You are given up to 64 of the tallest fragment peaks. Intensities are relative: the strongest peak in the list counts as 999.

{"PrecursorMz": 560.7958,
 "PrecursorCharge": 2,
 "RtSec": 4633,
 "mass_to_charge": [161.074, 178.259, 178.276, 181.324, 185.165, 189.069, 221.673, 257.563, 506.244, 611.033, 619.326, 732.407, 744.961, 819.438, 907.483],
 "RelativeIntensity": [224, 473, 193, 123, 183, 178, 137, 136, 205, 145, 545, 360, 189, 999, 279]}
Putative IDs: {"GMISLLEAMR": "99%"}
Calculated mass: 1119.5780 Da | Precursor mass error: -0.9 ppm | Share of listed intensity explained: 57% | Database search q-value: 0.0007 | Species: Mus musculus | Measured neutral mass: 1119.577 Da | Order taken from the database: G1-M2, E7-R10
Fragment assignments:
  506.24 y4
  619.33 y5
  732.41 y6
  819.44 y7
  189.07 b2
  161.07 a2

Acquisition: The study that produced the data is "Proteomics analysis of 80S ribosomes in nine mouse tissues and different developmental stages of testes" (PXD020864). The sample derives from Mus musculus. Conditions of this sample: material: liver; time: adult; extract: 80S ribosome (monosome) proteins. Protease used: trypsin. Recorded with HCD fragmentation (instrument: Orbitrap Fusion Lumos).